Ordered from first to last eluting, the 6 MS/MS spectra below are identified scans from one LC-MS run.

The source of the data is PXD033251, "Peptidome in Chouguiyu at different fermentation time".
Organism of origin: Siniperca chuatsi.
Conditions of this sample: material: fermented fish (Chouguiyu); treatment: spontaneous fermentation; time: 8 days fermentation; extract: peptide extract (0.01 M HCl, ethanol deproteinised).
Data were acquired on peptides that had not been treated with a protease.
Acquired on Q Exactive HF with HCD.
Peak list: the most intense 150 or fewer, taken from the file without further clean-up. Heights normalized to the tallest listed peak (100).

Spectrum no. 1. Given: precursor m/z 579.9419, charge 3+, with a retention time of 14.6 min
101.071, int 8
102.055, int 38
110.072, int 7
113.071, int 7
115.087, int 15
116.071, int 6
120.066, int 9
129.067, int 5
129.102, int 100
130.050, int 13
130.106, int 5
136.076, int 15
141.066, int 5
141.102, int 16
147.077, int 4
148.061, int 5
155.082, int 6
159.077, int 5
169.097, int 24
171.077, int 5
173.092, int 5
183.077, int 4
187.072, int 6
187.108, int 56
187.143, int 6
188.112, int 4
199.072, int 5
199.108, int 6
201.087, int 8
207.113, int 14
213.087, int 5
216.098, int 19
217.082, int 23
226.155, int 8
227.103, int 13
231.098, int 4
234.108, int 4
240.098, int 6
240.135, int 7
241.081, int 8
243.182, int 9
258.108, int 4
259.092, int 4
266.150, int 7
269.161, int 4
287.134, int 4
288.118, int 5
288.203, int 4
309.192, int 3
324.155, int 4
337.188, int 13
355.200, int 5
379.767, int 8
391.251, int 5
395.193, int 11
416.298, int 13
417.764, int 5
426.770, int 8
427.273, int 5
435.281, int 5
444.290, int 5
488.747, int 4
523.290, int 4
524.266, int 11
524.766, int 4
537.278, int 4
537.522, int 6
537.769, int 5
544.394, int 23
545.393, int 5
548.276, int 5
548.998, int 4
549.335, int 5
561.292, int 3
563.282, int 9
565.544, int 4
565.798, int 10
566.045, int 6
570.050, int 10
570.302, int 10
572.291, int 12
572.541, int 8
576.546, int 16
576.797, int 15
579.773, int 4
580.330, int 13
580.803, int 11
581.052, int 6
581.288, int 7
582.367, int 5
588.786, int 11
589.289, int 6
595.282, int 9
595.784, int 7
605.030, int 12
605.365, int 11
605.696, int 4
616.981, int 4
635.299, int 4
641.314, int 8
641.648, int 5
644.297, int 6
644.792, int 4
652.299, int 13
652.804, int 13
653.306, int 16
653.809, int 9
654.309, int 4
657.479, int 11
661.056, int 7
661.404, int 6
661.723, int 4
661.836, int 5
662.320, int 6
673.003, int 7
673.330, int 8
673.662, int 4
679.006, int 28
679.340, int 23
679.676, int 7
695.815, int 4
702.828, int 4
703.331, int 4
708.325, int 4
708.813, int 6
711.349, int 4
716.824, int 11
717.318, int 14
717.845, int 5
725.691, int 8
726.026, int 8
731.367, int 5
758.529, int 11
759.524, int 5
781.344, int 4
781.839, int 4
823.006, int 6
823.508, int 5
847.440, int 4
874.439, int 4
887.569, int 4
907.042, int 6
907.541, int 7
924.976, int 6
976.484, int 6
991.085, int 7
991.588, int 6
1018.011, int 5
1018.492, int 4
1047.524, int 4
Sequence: AYKRQAEEAEEQANT
Confidence in the match: 90%
PTMs: none | Mass error: +4.2 ppm | Order not fixed by the main ion series: A1-E7, Q12-A13
What each peak is:
| m/z | ion |
|---|---|
| 101.071 | imm(Q) |
| 102.055 | y(1)-H2O |
| 120.066 | y(1) |
| 136.076 | imm(Y) |
| 207.113 | a(2) |
| 216.098 | y(2)-H2O |
| 217.082 | y(2)-NH3 |
| 234.108 | y(2) |
| 287.134 | y(3)-H2O |
| 288.118 | y(3)-NH3 |
| 488.747 | b(8)++ |
| 524.266 | b(9)++ |
| 524.766 | b(9)++ iso1 |
| 588.786 | b(10)++ |
| 589.289 | b(10)++ iso1 |
| 644.297 | b(11)-H2O++ |
| 653.306 | b(11)++ |
| 653.809 | b(11)++ iso1 |
| 654.309 | b(11)++ iso2 |
| 708.325 | b(12)-H2O++ |
| 847.440 | b(7) |
| 976.484 | b(8) |
| 1047.524 | b(9) |

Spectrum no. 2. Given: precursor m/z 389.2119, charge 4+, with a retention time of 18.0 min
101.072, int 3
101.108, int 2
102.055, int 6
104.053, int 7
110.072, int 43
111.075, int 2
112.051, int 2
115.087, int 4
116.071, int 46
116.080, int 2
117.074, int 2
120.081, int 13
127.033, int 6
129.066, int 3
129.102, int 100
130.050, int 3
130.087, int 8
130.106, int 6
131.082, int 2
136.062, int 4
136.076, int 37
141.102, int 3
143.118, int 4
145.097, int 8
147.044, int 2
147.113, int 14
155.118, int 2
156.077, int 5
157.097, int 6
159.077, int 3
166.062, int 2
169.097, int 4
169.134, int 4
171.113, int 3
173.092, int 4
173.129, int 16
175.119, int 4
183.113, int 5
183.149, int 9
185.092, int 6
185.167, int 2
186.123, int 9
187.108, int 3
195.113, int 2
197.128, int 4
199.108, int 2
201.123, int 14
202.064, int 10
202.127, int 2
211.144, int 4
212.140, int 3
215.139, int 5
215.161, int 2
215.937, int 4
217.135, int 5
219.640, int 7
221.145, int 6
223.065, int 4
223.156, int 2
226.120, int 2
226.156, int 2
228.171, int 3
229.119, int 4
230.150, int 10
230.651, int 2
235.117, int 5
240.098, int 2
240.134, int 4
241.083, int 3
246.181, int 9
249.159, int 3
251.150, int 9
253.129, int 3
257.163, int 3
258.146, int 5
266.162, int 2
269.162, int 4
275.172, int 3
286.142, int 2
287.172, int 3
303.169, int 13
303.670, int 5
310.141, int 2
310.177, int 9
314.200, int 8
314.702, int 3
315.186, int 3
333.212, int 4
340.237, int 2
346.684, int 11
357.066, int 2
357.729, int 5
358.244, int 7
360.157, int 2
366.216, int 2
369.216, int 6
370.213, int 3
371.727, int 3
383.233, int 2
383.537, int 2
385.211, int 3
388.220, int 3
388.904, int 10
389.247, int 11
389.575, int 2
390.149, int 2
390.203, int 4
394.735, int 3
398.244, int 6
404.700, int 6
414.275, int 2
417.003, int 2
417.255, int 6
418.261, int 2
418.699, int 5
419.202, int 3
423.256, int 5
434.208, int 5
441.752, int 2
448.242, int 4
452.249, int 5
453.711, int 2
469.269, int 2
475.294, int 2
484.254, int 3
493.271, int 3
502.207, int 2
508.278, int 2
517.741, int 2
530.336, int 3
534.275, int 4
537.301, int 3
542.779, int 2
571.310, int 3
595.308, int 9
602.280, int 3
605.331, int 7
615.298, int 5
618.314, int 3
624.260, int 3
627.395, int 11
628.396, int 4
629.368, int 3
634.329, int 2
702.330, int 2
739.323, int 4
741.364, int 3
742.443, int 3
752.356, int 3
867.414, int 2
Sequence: TGKTVTVKEEDIHP
Confidence in the match: 99%
PTMs: none | Mass error: +5.7 ppm | Order not fixed by the main ion series: T1-G2, T4-V5, T6-V7
What each peak is:
| m/z | ion |
|---|---|
| 101.108 | imm(K) |
| 102.055 | imm(E) |
| 110.072 | imm(H) |
| 111.075 | imm(H) iso1 |
| 116.071 | y(1) |
| 117.074 | y(1) iso1 |
| 131.082 | a(2) |
| 159.077 | b(2) |
| 253.129 | y(2) |
| 269.162 | b(3)-H2O |
| 287.172 | b(3) |
| 366.216 | y(3) |
| 370.213 | b(4)-H2O |
| 434.208 | y(7)++ |
| 469.269 | b(5)-H2O |
| 534.275 | y(9)++ |
| 537.301 | b(10)++ |
| 571.310 | b(6)-NH3 |
| 634.329 | y(11)++ |
| 739.323 | y(6) |
| 867.414 | y(7) |

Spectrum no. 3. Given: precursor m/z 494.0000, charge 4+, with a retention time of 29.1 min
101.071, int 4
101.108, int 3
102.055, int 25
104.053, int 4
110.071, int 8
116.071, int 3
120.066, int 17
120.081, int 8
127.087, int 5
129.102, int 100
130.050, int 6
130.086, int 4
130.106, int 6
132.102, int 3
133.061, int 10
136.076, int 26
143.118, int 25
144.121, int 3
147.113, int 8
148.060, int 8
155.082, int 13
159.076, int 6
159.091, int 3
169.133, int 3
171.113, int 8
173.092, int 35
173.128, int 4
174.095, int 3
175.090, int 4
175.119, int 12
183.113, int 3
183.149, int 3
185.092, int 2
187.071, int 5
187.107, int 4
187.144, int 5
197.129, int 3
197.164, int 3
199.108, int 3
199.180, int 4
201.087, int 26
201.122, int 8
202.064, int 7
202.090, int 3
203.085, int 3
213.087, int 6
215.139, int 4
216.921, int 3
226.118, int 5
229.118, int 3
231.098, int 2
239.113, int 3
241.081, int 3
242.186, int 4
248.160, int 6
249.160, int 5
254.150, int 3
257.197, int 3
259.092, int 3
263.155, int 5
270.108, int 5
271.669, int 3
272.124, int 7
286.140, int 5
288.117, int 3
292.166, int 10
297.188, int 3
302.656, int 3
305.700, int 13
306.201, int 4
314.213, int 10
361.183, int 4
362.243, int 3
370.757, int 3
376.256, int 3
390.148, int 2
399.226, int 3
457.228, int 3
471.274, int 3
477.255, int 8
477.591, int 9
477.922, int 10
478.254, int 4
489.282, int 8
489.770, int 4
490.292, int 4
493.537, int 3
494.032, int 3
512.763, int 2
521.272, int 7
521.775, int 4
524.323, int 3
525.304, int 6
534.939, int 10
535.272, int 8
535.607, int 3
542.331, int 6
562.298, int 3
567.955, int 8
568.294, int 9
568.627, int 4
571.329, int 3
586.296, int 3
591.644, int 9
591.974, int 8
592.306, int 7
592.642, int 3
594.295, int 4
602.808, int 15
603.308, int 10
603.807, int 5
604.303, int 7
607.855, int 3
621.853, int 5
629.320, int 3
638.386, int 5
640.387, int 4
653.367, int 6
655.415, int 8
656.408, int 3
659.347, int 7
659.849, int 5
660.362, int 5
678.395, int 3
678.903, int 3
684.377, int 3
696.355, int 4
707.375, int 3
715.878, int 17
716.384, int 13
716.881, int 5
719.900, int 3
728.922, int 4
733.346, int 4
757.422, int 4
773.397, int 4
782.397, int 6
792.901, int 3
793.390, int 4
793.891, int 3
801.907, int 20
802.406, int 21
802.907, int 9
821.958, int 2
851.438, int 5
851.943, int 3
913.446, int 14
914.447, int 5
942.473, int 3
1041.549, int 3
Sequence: AEAVGDWRKNIEDKADR
Confidence in the match: 90%
PTMs: none | Mass error: -2.7 ppm | Protein match: Troponin I (B9VJM2) | Position in protein: 148-164 | Order not fixed by the main ion series: A1-E2, W7-I11, A15-D16
What each peak is:
| m/z | ion |
|---|---|
| 101.108 | imm(K) |
| 102.055 | imm(E) |
| 159.091 | imm(W) |
| 173.092 | a(2) |
| 174.095 | a(2) iso1 |
| 175.119 | y(1) |
| 201.087 | b(2) |
| 202.090 | b(2) iso1 |
| 272.124 | b(3) |
| 302.656 | y(5)++ |
| 361.183 | y(3) |
| 457.228 | b(12)+++ |
| 471.274 | y(4)-H2O |
| 477.591 | y(11)+++ |
| 477.922 | y(11)+++ iso1 |
| 478.254 | y(11)+++ iso2 |
| 489.282 | y(4) |
| 534.939 | y(13)+++ |
| 535.272 | y(13)+++ iso1 |
| 535.607 | y(13)+++ iso2 |
| 567.955 | y(14)+++ |
| 568.294 | y(14)+++ iso1 |
| 568.627 | y(14)+++ iso2 |
| 586.296 | y(5)-H2O |
| 591.644 | y(15)+++ |
| 591.974 | y(15)+++ iso1 |
| 592.306 | y(15)+++ iso2 |
| 592.642 | y(15)+++ iso3 |
| 604.303 | y(5) |
| 707.375 | y(11)-NH3++ |
| 715.878 | y(11)++ |
| 716.384 | y(11)++ iso1 |
| 716.881 | y(11)++ iso2 |
| 733.346 | y(6) |
| 773.397 | y(12)++ |
| 792.901 | y(13)-H2O++ |
| 793.390 | y(13)-NH3++ |
| 793.891 | y(13)-NH3++ iso1 |
| 801.907 | y(13)++ |
| 802.406 | y(13)++ iso1 |
| 802.907 | y(13)++ iso2 |
| 851.438 | y(14)++ |
| 851.943 | y(14)++ iso1 |
| 942.473 | y(8)-H2O |

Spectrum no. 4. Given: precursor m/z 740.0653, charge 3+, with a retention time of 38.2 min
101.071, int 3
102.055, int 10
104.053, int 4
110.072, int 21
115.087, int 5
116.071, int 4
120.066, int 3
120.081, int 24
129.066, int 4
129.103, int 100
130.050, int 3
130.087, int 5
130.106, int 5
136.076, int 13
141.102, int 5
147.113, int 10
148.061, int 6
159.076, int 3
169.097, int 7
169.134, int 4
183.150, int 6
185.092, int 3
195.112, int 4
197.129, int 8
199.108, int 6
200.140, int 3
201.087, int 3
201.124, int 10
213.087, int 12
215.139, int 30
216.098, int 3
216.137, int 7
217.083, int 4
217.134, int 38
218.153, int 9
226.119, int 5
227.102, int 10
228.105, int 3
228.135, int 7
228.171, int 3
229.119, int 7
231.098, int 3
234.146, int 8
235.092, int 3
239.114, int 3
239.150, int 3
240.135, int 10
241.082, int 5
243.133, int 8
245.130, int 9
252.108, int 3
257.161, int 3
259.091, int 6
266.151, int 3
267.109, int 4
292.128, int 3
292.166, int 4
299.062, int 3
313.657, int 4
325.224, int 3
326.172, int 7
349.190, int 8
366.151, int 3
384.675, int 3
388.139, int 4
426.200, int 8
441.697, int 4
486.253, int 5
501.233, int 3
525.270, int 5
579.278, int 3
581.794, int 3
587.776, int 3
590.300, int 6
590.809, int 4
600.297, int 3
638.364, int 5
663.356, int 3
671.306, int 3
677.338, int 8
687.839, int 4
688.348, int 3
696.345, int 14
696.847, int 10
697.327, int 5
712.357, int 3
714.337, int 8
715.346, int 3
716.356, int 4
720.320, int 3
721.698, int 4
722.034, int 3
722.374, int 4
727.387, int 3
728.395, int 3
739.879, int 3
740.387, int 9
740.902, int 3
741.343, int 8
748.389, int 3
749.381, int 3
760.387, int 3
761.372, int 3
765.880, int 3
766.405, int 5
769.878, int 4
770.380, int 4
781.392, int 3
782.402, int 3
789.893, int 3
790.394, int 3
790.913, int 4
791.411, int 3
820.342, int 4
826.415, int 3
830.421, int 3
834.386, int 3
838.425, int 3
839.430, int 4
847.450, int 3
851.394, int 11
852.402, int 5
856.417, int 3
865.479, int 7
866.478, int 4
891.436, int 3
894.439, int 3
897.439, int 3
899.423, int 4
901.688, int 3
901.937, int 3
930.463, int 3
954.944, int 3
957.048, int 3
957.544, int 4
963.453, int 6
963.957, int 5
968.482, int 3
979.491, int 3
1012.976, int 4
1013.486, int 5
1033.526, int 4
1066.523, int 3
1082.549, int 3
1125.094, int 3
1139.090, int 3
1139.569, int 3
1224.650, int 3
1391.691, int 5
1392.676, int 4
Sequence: LEKNKDPLNDSVVQLYQKS
Confidence in the match: 90%
PTMs: none | Mass error: +4.5 ppm | Order not fixed by the main ion series: L1-E2, K3-D6, P7-V12, Y16-Q17, K18-S19
What each peak is:
| m/z | ion |
|---|---|
| 101.071 | imm(Q) |
| 102.055 | imm(E) |
| 136.076 | imm(Y) |
| 215.139 | a(2) |
| 216.137 | y(2)-H2O |
| 234.146 | y(2) |
| 243.133 | b(2) |
| 525.270 | y(4) |
| 638.364 | y(5) |
| 728.395 | b(6) |
| 748.389 | y(6)-H2O |
| 749.381 | y(6)-NH3 |
| 766.405 | y(6) |
| 790.913 | b(14)++ |
| 791.411 | b(14)++ iso1 |
| 847.450 | b(15)++ |
| 865.479 | y(7) |
| 866.478 | y(7) iso1 |

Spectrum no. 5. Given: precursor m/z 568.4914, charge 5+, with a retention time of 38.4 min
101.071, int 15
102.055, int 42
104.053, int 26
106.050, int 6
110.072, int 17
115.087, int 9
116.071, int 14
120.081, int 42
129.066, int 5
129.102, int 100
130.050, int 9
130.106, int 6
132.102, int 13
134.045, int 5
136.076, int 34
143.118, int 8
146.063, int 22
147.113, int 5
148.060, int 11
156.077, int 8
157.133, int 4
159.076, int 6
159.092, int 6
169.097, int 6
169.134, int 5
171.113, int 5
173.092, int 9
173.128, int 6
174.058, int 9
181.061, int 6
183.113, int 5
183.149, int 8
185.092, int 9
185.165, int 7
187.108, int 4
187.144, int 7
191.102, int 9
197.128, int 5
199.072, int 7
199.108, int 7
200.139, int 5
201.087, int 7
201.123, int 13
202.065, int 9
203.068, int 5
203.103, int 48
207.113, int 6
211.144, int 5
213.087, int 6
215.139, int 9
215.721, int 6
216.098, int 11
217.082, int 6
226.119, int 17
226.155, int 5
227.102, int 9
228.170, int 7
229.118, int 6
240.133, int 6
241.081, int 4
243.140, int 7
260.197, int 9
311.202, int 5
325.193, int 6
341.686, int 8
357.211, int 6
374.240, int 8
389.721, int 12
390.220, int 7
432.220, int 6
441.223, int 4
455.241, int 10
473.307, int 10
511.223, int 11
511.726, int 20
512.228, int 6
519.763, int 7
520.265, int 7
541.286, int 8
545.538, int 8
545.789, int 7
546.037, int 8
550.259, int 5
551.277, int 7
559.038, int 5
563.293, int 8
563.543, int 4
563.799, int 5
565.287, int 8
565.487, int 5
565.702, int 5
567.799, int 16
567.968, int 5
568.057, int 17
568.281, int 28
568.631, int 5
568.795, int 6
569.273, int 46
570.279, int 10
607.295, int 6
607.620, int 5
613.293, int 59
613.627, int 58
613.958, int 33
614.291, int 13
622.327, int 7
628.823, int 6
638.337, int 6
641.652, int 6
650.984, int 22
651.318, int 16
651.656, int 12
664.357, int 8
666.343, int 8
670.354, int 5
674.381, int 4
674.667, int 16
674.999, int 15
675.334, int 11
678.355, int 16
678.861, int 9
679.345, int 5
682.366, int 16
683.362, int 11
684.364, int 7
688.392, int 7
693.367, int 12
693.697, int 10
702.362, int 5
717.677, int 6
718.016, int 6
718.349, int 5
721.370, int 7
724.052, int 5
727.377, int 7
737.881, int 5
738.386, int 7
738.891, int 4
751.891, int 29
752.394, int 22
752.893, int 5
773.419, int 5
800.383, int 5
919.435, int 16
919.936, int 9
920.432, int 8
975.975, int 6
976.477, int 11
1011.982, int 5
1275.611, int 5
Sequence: RKVQHEMEEAQERADIAESQVNKL
Confidence in the match: 99%
PTMs: none | Mass error: +4.1 ppm | Order not fixed by the main ion series: R1-H5, E9-R13, A14-D15, S19-Q20
What each peak is:
| m/z | ion |
|---|---|
| 101.071 | imm(Q) |
| 102.055 | imm(E) |
| 104.053 | imm(M) |
| 110.072 | imm(H) |
| 132.102 | y(1) |
| 260.197 | y(2) |
| 325.193 | b(5)++ |
| 357.211 | y(3)-NH3 |
| 374.240 | y(3) |
| 389.721 | b(6)++ |
| 390.220 | b(6)++ iso1 |
| 455.241 | b(7)++ |
| 473.307 | y(4) |
| 519.763 | b(8)++ |
| 520.265 | b(8)++ iso1 |
| 551.277 | b(13)+++ |
| 613.293 | b(15)+++ |
| 613.627 | b(15)+++ iso1 |
| 613.958 | b(15)+++ iso2 |
| 614.291 | b(15)+++ iso3 |
| 650.984 | b(16)+++ |
| 651.318 | b(16)+++ iso1 |
| 651.656 | b(16)+++ iso2 |
| 674.667 | b(17)+++ |
| 674.999 | b(17)+++ iso1 |
| 675.334 | b(17)+++ iso2 |
| 688.392 | y(6) |
| 717.677 | b(18)+++ |
| 718.016 | b(18)+++ iso1 |
| 718.349 | b(18)+++ iso2 |
| 919.435 | b(15)++ |
| 919.936 | b(15)++ iso1 |
| 920.432 | b(15)++ iso2 |
| 975.975 | b(16)++ |
| 976.477 | b(16)++ iso1 |

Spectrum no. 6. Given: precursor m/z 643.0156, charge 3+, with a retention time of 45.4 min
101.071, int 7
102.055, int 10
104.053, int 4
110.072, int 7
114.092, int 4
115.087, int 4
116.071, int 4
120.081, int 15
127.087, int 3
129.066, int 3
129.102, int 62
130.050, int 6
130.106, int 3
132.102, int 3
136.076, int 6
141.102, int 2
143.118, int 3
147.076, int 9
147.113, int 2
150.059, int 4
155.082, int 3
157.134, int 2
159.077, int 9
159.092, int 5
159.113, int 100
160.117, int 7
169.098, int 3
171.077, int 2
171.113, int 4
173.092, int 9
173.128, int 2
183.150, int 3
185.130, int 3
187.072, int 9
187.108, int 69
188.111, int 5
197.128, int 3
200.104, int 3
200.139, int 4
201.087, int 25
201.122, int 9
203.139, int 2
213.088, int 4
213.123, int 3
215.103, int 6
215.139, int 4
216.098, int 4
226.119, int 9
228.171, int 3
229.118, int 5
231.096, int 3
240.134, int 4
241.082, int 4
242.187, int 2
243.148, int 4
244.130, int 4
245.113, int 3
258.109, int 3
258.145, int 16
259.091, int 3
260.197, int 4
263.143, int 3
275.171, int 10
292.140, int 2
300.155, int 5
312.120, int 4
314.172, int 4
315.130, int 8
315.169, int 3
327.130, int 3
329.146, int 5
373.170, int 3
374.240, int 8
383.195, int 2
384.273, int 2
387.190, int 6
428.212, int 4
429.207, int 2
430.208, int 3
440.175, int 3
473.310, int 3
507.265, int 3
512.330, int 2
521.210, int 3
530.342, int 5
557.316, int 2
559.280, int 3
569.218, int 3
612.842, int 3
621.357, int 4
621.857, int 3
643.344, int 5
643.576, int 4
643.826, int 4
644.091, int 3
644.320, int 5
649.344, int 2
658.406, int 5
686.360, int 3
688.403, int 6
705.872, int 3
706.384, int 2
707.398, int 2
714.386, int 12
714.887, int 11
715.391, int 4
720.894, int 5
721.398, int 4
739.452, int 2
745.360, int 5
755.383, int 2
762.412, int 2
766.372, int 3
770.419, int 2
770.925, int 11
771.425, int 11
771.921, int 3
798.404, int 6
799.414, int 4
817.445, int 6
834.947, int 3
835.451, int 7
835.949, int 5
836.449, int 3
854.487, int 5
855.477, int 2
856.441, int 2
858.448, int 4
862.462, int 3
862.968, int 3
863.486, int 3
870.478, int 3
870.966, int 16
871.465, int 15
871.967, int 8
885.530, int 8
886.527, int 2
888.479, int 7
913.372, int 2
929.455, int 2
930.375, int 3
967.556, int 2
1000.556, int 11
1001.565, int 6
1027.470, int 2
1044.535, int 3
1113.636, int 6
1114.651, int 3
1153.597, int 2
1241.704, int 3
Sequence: SVAELGEQIDNLQRVKQ
Confidence in the match: 99%
PTMs: none | Mass error: +4.1 ppm | Order not fixed by the main ion series: S1-V2, G6-E7, N11-L12
What each peak is:
| m/z | ion |
|---|---|
| 101.071 | imm(Q) |
| 102.055 | imm(E) |
| 129.066 | y(1)-H2O |
| 130.050 | y(1)-NH3 |
| 143.118 | internal VA-CO |
| 147.076 | y(1) |
| 159.077 | internal GE-CO |
| 159.113 | a(2) |
| 160.117 | a(2) iso1 |
| 169.098 | b(2)-H2O |
| 171.113 | internal VA |
| 173.092 | internal AE-CO |
| 187.072 | internal GE |
| 187.108 | b(2) |
| 188.111 | b(2) iso1 |
| 201.087 | internal AE |
| 201.122 | internal ID-CO |
| 228.171 | internal VK |
| 229.118 | internal ID |
| 240.134 | b(3)-H2O |
| 258.109 | internal EQ |
| 258.145 | b(3) |
| 275.171 | y(2) |
| 300.155 | internal VAE |
| 314.172 | internal AEL |
| 315.130 | internal GEQ |
| 374.240 | y(3) |
| 384.273 | internal RVK |
| 387.190 | b(4) |
| 428.212 | internal LGEQ |
| 512.330 | y(4)-H2O |
| 530.342 | y(4) |
| 557.316 | y(9)++ |
| 612.842 | y(10)-NH3++ |
| 621.357 | y(10)++ |
| 621.857 | y(10)++ iso1 |
| 658.406 | y(5) |
| 705.872 | y(12)-NH3++ |
| 714.386 | y(12)++ |
| 714.887 | y(12)++ iso1 |
| 715.391 | y(12)++ iso2 |
| 762.412 | y(13)-NH3++ |
| 770.925 | y(13)++ |
| 771.425 | y(13)++ iso1 |
| 771.921 | y(13)++ iso2 |
| 835.451 | y(14)++ |
| 835.949 | y(14)++ iso1 |
| 836.449 | y(14)++ iso2 |
| 862.462 | y(15)-NH3++ |
| 862.968 | y(15)-NH3++ iso1 |
| 870.966 | y(15)++ |
| 871.465 | y(15)++ iso1 |
| 871.967 | y(15)++ iso2 |
| 885.530 | y(7) |
| 886.527 | y(7) iso1 |
| 1000.556 | y(8) |
| 1001.565 | y(8) iso1 |
| 1113.636 | y(9) |
| 1241.704 | y(10) |